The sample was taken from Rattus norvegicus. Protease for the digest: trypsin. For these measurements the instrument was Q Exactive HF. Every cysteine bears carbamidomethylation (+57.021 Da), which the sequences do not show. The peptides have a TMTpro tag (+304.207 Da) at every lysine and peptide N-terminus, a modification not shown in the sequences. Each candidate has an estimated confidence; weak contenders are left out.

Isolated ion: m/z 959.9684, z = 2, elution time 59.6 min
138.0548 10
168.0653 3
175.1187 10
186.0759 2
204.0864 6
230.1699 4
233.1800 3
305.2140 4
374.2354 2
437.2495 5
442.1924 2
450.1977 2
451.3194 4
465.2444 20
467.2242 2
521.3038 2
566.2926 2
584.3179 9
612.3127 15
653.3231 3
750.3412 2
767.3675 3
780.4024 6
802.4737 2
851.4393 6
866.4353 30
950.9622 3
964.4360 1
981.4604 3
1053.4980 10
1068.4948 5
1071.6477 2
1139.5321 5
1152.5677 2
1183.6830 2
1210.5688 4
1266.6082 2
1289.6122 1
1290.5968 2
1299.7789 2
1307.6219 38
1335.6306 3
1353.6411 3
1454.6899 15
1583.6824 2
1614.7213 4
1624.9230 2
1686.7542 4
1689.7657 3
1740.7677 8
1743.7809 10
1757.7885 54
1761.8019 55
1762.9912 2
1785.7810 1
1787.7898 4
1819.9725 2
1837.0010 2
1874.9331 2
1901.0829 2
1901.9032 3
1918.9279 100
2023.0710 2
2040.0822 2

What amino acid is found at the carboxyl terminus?
R, arginine.

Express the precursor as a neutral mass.
A neutral mass of 1917.922 Da follows from (m/z − 1.00728) × 2.

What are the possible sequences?
CFPAASDVNSVYER 99%

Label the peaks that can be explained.
175.1187 y(1)
467.2242 y(3)
566.2926 y(4)
653.3231 y(5)
767.3675 y(6)
866.4353 y(7)
981.4604 y(8)
1068.4948 y(9)
1139.5321 y(10)
1210.5688 y(11)
1307.6219 y(12)
1454.6899 y(13)
465.2444 b(1)
612.3127 b(2)
780.4024 b(4)
851.4393 b(5)
1053.4980 b(7)
1152.5677 b(8)
1266.6082 b(9)
1353.6411 b(10)
450.1977 y(3)-NH3
750.3412 y(6)-NH3
964.4360 y(8)-NH3
1289.6122 y(12)-H2O
1290.5968 y(12)-NH3
1335.6306 b(10)-H2O
437.2495 a(1)
584.3179 a(2)
950.9622 precursor-H2O++
1918.9279 precursor
442.1924 int. PAASD
305.2140 intact tag

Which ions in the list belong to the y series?
y1, y3, y4, y5, y6, y7, y8, y9, y10, y11, y12 and y13.

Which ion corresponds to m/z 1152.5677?
For m/z 1152.5677, the assignment is b(8): the first 8 residues (CFPAASDV), charge 1+.

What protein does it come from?
SH3 and multiple ankyrin repeat domains protein 2 (Shank2, Q9QX74), residues 431 to 444.